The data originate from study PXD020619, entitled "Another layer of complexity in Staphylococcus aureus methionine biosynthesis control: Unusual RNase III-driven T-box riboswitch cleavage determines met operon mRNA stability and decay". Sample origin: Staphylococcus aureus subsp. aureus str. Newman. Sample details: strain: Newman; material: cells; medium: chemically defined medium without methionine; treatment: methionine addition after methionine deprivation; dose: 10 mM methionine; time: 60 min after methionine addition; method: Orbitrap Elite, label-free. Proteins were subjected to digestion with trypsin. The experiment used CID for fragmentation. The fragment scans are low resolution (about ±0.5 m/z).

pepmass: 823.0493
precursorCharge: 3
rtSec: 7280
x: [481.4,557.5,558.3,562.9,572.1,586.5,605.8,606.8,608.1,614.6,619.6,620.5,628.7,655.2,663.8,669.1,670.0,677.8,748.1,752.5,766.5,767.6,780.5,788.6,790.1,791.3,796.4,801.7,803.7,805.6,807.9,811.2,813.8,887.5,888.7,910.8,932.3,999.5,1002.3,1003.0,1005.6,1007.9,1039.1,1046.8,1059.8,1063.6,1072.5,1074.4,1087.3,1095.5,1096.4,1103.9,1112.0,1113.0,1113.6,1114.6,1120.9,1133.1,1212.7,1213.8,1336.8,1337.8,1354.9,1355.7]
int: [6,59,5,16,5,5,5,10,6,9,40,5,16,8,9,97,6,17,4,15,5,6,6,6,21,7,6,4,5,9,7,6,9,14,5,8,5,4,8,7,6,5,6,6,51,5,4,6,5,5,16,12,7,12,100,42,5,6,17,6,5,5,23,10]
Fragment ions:
| m/z | ion |
|---|---|
| 586.5 | y5 |
| 887.5 | y7 +WD |
| 1113.6 | y9 +PE |
| 557.5 | y9²⁺ |
| 1212.7 | y10 +V |
| 606.8 | y10²⁺ |
| 663.8 | y11²⁺ +I |
| 813.8 | y13²⁺ +HY |
| 1059.8 | y17²⁺ |
| 1133.1 | y18²⁺ +F |
| 628.7 | b9²⁺ |
| 1354.9 | b10 +V |
| 677.8 | b10²⁺ |
| 1113.0 | b17²⁺ |
| 619.6 | b9-H2O²⁺ |
| 1336.8 | b10-H2O |
| 1103.9 | b17-H2O²⁺ |
| 669.1 | y16³⁺ or b10-H2O²⁺ |
| 888.7 | y7 isotope |
| 1114.6 | y9 isotope |
| 1213.8 | y10 isotope |
| 1337.8 | b10-H2O isotope |
| 1355.7 | b10 isotope |
Ranking: {"W(+15.99)FNTNYHYIVPEWDNVEPK": 0.90}
Mods: oxidation on W1; Precursor mass error: -0.8 ppm; Protein match: 5-methyltetrahydropteroyltriglutamate--homocysteine methyltransferase (metE, A6QE38); Species: Staphylococcus aureus; Stretches of unproven order: N3-Y6, H7-Y8, P11-E12, W13-D14, N15-E17, P18-K19